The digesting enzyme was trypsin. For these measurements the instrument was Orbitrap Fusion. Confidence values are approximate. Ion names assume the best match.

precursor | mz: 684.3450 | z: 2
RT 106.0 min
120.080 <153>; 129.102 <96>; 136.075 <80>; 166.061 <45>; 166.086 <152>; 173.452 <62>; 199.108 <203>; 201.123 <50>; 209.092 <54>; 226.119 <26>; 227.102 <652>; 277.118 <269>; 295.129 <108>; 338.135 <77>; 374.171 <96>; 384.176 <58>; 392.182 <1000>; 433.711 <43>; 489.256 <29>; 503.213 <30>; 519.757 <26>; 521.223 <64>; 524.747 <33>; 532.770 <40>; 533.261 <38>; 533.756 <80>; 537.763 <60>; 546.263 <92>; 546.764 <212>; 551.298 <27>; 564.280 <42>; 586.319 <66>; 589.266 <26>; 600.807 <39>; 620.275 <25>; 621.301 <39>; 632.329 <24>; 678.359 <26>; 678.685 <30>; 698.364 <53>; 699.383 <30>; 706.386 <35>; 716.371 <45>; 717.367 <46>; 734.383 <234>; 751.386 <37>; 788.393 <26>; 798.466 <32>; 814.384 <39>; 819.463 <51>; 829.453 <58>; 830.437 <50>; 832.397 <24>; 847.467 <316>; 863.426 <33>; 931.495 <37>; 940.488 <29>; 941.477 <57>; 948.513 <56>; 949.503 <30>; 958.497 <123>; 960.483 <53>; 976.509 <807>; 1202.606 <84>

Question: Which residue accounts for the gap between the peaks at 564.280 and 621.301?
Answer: They sit 57.021 apart, and that matches glycine (G) (residue mass 57.021).

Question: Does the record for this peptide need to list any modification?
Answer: Nope.

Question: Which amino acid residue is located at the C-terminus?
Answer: The residue is phenylalanine (F).

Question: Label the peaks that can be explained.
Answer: 392.182 [y3], 976.509 [b9], 227.102 [internal EP], 847.467 [b8], 277.118 [y2-H2O], 734.383 [b7], 199.108 [internal EP-CO], 120.080 [immonium F], 166.086 [y1], 958.497 [b9-H2O], 295.129 [y2], 374.171 [y3-H2O], 546.263 [b5-H2O], 1202.606 [b11], 136.075 [immonium Y], 521.223 [y4], 829.453 [b8-H2O], 948.513 [a9], 209.092 [internal EP-H2O], 830.437 [b8-NH3], 716.371 [b7-H2O], 564.280 [b5], 621.301 [b6], 706.386 [a7], 503.213 [y4-H2O], 226.119 [b2-NH3]

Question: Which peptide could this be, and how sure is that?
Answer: KNGTYGLIEPEF (99%)

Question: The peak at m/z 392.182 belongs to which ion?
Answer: m/z 392.182 is y3: the last 3 residues (PEF), charge 1+.

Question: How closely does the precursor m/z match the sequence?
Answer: The calculated m/z comes out at 684.3457, for an error of -1.0 ppm.